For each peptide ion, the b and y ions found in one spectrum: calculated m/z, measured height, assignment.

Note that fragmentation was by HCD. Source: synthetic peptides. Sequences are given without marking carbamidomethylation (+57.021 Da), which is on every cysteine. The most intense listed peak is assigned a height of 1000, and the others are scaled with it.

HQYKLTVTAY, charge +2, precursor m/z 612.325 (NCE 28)
182.081 = 850 "y1"; 253.118 = 520 "y2"; 266.125 = 810 "b2"; 354.166 = 320 "y3"; 386.211 = 180 "b6++";
429.188 = 200 "b3"; 435.745 = 230 "b7++"; 486.269 = 370 "b8++"; 521.788 = 1000 "b9++"; 557.283 = 130 "b4";
670.367 = 240 "b5"; 771.415 = 320 "b6"; 870.483 = 540 "b7"; 958.524 = 470 "y8"; 971.531 = 250 "b8";
1086.583 = 310 "y9"

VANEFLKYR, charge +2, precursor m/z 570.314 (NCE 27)
171.113 = 290 "b2"; 175.119 = 130 "y1"; 285.156 = 160 "b3"; 338.182 = 210 "y2"; 363.719 = 40 "y5++";
414.198 = 120 "b4"; 428.240 = 50 "y6++"; 466.277 = 260 "y3"; 485.261 = 1000 "y7++"; 520.780 = 980 "y8++";
579.361 = 360 "y4"; 674.351 = 20 "b6"; 726.430 = 620 "y5"; 855.472 = 320 "y6"; 965.509 = 40 "b8";
969.515 = 710 "y7"; 1040.552 = 170 "y8"

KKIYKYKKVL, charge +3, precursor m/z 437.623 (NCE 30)
129.102 = 1000 "b2++"; 132.102 = 240 "y1"; 231.170 = 100 "y2"; 257.197 = 90 "b2"; 325.715 = 90 "y5++";
359.265 = 120 "y3"; 370.281 = 50 "b3"; 389.763 = 40 "y6++"; 412.755 = 70 "b6++"; 471.295 = 110 "y7++";
476.803 = 50 "b7++"; 487.360 = 140 "y4"; 527.837 = 300 "y8++"; 533.345 = 140 "b4"; 540.850 = 100 "b8++";
590.384 = 140 "b9++"; 591.884 = 480 "y9++"; 650.424 = 140 "y5"; 661.440 = 50 "b5"; 778.519 = 40 "y6";
824.503 = 70 "b6"; 941.582 = 80 "y7"; 952.598 = 70 "b7"

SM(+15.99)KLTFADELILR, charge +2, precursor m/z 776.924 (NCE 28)
175.119 = 90 "y1"; 235.075 = 360 "b2"; 288.203 = 80 "y2"; 363.170 = 240 "b3"; 401.287 = 40 "y3";
476.254 = 350 "b4"; 514.371 = 50 "y4"; 577.301 = 150 "b5"; 643.414 = 170 "y5"; 659.890 = 580 "y11++";
724.370 = 70 "b6"; 733.408 = 60 "y12++"; 758.441 = 170 "y6"; 795.407 = 40 "b7"; 829.478 = 320 "y7";
910.434 = 50 "b8"; 976.546 = 460 "y8"; 1039.476 = 10 "b9"; 1077.594 = 1000 "y9"; 1152.561 = 20 "b10";
1190.678 = 520 "y10"; 1265.645 = 20 "b11"; 1318.773 = 160 "y11"; 1378.729 = 20 "b12"

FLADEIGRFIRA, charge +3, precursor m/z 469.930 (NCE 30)
261.160 = 60 "b2"; 416.761 = 50 "y7++"; 481.283 = 150 "y8++"; 506.309 = 10 "y4"; 538.796 = 250 "y9++";
574.315 = 1000 "y10++"; 630.857 = 290 "y11++"